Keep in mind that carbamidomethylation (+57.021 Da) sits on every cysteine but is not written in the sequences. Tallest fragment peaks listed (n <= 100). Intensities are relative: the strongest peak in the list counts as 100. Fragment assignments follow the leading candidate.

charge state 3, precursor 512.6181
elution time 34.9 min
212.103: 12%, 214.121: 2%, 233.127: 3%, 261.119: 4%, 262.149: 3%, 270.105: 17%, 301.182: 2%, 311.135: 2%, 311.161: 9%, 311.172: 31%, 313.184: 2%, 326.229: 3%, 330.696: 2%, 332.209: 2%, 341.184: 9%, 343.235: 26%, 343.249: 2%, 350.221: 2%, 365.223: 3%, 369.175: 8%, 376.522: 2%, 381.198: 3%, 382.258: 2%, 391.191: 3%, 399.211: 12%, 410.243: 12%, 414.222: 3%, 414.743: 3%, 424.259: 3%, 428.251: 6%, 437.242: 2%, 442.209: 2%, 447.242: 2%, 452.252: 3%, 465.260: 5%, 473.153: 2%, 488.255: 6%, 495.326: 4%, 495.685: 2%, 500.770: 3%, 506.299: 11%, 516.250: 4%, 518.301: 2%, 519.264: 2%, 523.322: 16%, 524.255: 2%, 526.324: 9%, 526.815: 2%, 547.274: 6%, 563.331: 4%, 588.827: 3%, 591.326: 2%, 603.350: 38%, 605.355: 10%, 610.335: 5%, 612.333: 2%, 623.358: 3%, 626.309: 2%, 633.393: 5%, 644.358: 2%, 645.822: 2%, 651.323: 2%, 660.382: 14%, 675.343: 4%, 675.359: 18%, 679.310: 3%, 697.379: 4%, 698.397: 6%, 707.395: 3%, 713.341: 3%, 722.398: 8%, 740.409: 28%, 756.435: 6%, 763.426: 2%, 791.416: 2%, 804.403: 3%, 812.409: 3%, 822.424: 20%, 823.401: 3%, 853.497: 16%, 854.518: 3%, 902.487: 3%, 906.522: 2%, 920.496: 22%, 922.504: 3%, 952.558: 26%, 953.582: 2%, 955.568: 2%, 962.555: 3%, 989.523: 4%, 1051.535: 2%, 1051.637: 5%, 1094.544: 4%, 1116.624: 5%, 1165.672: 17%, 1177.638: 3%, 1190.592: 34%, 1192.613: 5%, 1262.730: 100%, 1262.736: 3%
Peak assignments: 1262.730: y11, 603.350: y5, 311.172: int. PNV, 740.409: y6, 343.235: y3, 952.558: y8, 1165.672: y10, 523.322: int. PNVVL, 853.497: y7, 660.382: int. PNVVLH, 410.243: int. PNVV, 506.299: y4, 526.324: y9++, 465.260: y12+++, 1051.637: y9, 697.379: y12++, 623.358: y11-NH3++, 442.209: int. MPNV, 350.221: int. VLH
Peptide call: AAMPNVVLHPYPVK (99%)
PTMs: none; Theoretical neutral mass: 1534.8330 Da; Mass error: -0.3 ppm; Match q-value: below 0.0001; Protein match: YdcF-like family protein (CCNA_02301, A0A0H3C9H1); Neutral mass: 1534.832 Da

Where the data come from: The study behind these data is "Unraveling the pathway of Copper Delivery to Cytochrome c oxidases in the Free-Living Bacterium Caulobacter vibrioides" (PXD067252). The analysed material came from Caulobacter vibrioides NA1000. Sample conditions: strain: NA1000; material: whole cells. Enzyme used for proteolysis: trypsin. Run on timsTOF Pro.